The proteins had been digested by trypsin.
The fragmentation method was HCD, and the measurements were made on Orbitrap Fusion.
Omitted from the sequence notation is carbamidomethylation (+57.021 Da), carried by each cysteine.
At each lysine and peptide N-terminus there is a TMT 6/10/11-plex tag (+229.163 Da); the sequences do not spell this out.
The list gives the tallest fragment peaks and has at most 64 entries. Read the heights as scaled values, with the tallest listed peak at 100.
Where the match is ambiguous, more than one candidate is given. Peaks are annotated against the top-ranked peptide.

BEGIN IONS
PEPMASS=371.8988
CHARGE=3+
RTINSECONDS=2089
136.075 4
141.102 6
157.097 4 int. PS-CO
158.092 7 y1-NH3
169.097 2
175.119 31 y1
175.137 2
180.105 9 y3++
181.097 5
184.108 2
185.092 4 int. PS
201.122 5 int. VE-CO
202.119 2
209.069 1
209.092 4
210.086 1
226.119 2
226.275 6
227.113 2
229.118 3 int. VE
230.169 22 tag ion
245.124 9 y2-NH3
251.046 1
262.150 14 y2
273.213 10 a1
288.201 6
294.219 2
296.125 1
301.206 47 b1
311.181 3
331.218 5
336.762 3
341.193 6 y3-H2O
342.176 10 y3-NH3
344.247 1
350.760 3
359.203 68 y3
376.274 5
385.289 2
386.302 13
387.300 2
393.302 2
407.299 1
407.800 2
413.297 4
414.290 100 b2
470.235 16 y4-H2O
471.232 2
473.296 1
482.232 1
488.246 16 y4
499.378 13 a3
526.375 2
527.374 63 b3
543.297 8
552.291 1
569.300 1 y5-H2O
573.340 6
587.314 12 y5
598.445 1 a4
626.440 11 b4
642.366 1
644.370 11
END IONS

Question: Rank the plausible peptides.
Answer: ALIVEPSR [99%]

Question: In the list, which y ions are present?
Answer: y1, y2, y3, y4 and y5.

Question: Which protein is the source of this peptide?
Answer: ATP-dependent RNA helicase DDX1 (DDX1, Q92499), residues 289 to 296.

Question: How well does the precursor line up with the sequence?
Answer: The expected m/z is 371.8992, making the error -1.0 ppm.